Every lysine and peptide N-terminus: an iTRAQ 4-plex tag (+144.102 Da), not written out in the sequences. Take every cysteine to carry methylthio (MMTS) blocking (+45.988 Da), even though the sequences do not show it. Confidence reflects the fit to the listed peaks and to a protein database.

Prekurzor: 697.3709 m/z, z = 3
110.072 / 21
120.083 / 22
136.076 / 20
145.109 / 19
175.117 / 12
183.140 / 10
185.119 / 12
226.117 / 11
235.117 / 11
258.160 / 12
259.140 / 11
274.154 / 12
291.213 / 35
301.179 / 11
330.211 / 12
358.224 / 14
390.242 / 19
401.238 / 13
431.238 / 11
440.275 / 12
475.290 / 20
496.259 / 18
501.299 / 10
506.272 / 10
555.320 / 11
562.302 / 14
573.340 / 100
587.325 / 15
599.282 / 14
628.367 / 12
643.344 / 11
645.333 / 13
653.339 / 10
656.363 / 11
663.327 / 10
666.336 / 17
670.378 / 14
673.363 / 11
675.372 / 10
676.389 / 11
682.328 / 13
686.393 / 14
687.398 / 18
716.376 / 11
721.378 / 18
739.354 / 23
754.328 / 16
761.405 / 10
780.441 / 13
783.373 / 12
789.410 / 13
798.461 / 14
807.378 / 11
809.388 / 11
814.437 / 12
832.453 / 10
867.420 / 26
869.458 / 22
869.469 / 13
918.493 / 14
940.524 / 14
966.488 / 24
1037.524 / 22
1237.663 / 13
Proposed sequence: ILSDPQAALAVQGWSSFR
Confidence: very strong, 99%
Molecular formula: C92[13C]3H148N25[15N]O27; Theoretical neutral mass: 2089.1078 Da; Precursor error: -8.1 ppm; Share of listed intensity explained: 35%; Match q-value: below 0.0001; Protein match: Pyridine nucleotide-disulfide oxidoreductase (DN052_12750, A0A2W1KCZ1); Position in protein: 175-192; Species: Acidithiobacillus ferrooxidans; Measured neutral mass: 2089.091 Da; Residues whose order the peaks leave open: I1-D4, S15-F17
Ion assignments: 175.117 is y1, 496.259 is y4, 682.328 is y5, 739.354 is y6, 867.420 is y7, 966.488 is y8, 1037.524 is y9, 573.340 is b4, 670.378 is b5, 798.461 is b6, 869.469 is b7, 940.524 is b8, 555.320 is b4-18, 780.441 is b6-18, 120.083 is imm(F), 145.109 is intact tag

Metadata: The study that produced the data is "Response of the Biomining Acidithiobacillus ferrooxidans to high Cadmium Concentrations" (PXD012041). Material from Acidithiobacillus ferrooxidans ATCC 53993 was analysed. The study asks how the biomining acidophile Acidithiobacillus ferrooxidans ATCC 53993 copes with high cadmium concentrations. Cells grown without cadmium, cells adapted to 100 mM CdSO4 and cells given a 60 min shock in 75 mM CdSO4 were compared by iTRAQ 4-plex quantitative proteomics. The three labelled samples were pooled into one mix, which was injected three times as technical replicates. Sample details: strain: ATCC 53993; material: cells; itraq mix: control (114), adapted to 100 mM CdSO4 (115), 60 min shock in 75 mM CdSO4 (116). Proteins were proteolysed with trypsin. MS/MS acquired on TripleTOF 5600.